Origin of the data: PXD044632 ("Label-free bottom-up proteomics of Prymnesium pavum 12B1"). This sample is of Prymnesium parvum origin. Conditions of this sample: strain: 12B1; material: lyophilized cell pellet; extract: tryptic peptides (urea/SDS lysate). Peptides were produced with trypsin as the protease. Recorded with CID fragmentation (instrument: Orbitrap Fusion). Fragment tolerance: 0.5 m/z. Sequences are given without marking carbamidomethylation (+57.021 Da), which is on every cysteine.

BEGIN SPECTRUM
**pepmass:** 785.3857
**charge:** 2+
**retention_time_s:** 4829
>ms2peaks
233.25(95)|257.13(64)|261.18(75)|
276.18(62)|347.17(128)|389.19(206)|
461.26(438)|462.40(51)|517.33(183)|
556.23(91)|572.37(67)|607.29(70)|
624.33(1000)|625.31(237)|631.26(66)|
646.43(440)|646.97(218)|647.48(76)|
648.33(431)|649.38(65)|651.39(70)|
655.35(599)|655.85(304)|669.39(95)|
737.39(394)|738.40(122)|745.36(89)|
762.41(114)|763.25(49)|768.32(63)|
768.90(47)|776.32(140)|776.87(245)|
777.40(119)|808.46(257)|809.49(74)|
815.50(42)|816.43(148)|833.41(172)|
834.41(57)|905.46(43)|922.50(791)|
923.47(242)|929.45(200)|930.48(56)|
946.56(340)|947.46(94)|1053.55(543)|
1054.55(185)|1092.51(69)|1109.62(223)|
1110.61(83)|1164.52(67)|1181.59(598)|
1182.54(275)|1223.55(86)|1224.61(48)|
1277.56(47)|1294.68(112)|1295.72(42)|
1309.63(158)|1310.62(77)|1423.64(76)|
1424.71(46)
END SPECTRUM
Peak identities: y2+ +EK (276.18), y3+ +A (347.17), y4+ +N (461.26), y5+ +Y (624.33), y6+ +I (737.39), y7+ +A (808.46), y8+ +N (922.50), y9+ +M (1053.55), y10+ +Q (1181.59), y11+ +Q (1309.63), y11++ (655.35), b2+ +FI (261.18), b3+ +Q (389.19), b4+ +Q (517.33), b5+ +M (648.33), b6+ +N (762.41), b7+ +A (833.41), b8+ +I (946.56), b9+ +Y (1109.62), b10+ +N (1223.55), b11+ +A (1294.68), b12+ +E (1423.64), y5-NH3+ (607.29), y8-NH3+ (905.46), y10-NH3+ (1164.52), y11-H2O++ (646.43), b5-NH3+ (631.26), b6-NH3+ (745.36), b7-H2O+ (815.50), b7-NH3+ (816.43), b8-NH3+ (929.45), b9-NH3+ (1092.51), b11-NH3+ (1277.56), a2+ (233.25), p-H2O++ (776.32), y4+ M+1 (462.40), y5+ M+1 (625.31), b5+ M+1 (649.38), y6+ M+1 (738.40), b6+ M+1 (763.25), y7+ M+1 (809.49), b7+ M+1 (834.41), y8+ M+1 (923.47), b8-NH3+ M+1 (930.48), b8+ M+1 (947.46), y9+ M+1 (1054.55), b9+ M+1 (1110.61), y10+ M+1 (1182.54), b10+ M+1 (1224.61), b11+ M+1 (1295.72), y11+ M+1 (1310.62), b12+ M+1 (1424.71)
Best match: FIQQMNAIYNAEK (0.99)
Modified residues: none | Molecular formula: C70H108N18O21S | Calculated mass: 1568.7657 Da | Bonds covered: 11 of 12 | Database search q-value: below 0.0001 | Source protein: Eukaryotic translation initiation factor 3 subunit B (AB1Y20_008112, A0AB34IWB1) | Organism: Prymnesium parvum | Neutral mass: 1568.757 Da | Stretches of unproven order: F1-I2